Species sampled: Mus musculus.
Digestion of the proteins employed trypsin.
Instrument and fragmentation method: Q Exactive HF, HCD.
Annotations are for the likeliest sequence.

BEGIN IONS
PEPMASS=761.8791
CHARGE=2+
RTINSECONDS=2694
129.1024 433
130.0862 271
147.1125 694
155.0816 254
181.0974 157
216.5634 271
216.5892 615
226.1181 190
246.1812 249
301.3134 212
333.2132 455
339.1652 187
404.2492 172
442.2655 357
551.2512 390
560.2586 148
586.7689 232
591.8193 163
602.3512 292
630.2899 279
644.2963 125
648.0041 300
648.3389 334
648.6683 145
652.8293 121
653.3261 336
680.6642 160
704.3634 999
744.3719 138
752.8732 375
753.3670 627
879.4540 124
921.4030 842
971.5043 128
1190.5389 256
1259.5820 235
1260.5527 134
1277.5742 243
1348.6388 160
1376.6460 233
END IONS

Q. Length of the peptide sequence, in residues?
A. Peptide length = 14 residues.

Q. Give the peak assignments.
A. 147.11 is y1 +K, 246.18 is y2 +V, 333.21 is y3 +S, 404.25 is y4 +A, 602.35 is y6 +PT, 879.45 is y8 +YN, 704.36 is y13 2+, 644.30 is b6, 921.40 is b8 +YN, 560.26 is b10 2+ +PT, 1190.54 is b11 +A, 1277.57 is b12 +S, 1376.65 is b13 +V, 129.10 is y1-H2O, 130.09 is y1-NH3, 551.25 is b10-H2O 2+, 586.77 is b11-H2O 2+, 1260.55 is b12-NH3, 630.29 is b12-H2O 2+, 1348.64 is a13, 752.87 is parent-H2O 2+, 753.37 is parent-NH3 2+

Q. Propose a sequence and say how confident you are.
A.
1) N(+0.98)GLSRDYNPTASVK: confident

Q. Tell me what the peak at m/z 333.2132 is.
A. m/z 333.2132 = y3; the last 3 residues (SVK), charge 1+.

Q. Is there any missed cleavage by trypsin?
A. 1, after R5.

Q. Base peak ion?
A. The m/z 704.3634 peak is y13 2+, meaning the last 13 residues (GLSRDYNPTASVK), charge 2+.